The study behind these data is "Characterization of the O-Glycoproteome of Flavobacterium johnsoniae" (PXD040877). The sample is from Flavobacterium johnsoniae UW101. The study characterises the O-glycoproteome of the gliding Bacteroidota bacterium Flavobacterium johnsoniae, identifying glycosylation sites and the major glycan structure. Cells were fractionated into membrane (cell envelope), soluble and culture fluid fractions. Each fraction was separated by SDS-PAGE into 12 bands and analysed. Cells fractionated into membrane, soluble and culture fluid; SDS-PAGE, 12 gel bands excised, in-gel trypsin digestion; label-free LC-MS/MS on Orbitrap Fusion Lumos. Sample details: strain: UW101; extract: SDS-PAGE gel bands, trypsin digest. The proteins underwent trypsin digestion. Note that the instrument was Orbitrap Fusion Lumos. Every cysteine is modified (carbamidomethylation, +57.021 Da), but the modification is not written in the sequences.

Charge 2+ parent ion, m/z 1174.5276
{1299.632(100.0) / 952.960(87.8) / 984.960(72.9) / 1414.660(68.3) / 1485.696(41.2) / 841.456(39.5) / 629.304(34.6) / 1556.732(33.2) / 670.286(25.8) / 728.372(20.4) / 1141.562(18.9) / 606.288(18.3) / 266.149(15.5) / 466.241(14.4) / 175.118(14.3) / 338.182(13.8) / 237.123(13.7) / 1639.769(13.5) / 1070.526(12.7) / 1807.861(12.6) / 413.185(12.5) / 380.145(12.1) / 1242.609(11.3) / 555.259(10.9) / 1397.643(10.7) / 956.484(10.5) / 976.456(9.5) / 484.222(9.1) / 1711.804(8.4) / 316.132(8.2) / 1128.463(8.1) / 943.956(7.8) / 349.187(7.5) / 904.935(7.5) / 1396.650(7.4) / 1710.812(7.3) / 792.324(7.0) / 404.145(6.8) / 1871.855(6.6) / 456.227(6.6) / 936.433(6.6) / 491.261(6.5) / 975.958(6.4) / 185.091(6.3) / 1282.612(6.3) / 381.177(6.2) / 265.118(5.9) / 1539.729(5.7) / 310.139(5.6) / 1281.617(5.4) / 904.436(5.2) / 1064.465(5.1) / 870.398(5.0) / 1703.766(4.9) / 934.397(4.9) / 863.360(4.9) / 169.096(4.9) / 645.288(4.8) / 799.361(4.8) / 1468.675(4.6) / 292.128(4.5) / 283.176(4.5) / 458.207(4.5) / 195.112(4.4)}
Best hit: TYDPPAM[+15.9949]AAN[+0.9840]GTANDIVYQYR, secure, 99%
Molecular formula: C102H150N26O36S
Monoisotopic mass: 2347.0427 Da
Precursor error: -0.9 ppm
Share of listed intensity explained: 89%
Cleavages seen: 18 of 20
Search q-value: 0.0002
Source protein: RemA (remA, A5FLS4)
What each peak is:
y1 +R: 175.118
y2 +Y: 338.182
y3 +Q: 466.241
y4 +Y: 629.304
y5 +V: 728.372
y6 +I: 841.456
y7 +D: 956.484
y8 +N: 1070.526
y9 +A: 1141.562
y10 +T: 1242.609
y11 +G: 1299.632
y12 +N[+0.9840]: 1414.660
y13 +A: 1485.696
y14 +A: 1556.732
y15 +M[+15.9949]: 1703.766
y17 +PA: 1871.855
y17^2: 936.433
y18^2 +P: 984.960
b2 +TY: 265.118
b3 +D: 380.145
b6 +PPA: 645.288
b7 +M[+15.9949]: 792.324
b8 +A: 863.360
b9 +A: 934.397
y11-H2O: 1281.617
y11-NH3: 1282.612
y12-H2O: 1396.650
y12-NH3: 1397.643
y13-NH3: 1468.675
y15-CH4SO: 1639.769
y16-CH4SO: 1710.812
y17-CH4SO: 1807.861
y17-CH4SO^2: 904.436
y18-CH4SO^2: 952.960
y18-H2O^2: 975.958
b8-CH4SO: 799.361
b9-CH4SO: 870.398
a2: 237.123
int PA: 169.096
int PP: 195.112
int PPA: 266.149
int YQ: 292.128
int DPP: 310.139
int PAM[+15.9949]: 316.132
int DPPA: 381.177
int PPAM[+15.9949]: 413.185
int PAM[+15.9949]AA: 458.207
int PPAM[+15.9949]A: 484.222
int PPAM[+15.9949]AA: 555.259
y17-CH4SO^2 13C: 904.935
y18-H2O^2 13C: 976.456
y16-CH4SO 13C: 1711.804